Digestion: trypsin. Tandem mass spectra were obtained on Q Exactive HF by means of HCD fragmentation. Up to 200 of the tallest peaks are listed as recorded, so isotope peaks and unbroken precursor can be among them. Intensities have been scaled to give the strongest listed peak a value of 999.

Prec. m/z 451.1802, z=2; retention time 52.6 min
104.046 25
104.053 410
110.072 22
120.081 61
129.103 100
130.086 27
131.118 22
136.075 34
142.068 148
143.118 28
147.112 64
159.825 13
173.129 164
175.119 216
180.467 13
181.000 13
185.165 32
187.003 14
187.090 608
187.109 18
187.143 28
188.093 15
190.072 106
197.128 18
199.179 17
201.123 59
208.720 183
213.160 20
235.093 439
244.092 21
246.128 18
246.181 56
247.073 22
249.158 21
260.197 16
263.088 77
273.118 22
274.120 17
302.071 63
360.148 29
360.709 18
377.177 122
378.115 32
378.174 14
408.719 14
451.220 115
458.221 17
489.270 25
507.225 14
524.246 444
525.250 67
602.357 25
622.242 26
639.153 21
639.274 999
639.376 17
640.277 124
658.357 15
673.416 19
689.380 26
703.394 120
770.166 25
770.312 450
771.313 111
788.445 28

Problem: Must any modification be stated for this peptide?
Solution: No, nothing to report.

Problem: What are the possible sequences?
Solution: MMDFSDR [0.99]

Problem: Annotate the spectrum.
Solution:
mz,ion
104.053,imm M
120.081,imm F
175.119,y1
235.093,a2
247.073,internal-MD
263.088,b2
273.118,y2-NH3
360.148,y3-NH3
377.177,y3
378.115,b3
507.225,y4-NH3
524.246,y4
525.250,y4+i
622.242,y5-NH3
639.274,y5
640.277,y5+i
770.312,y6
771.313,y6+i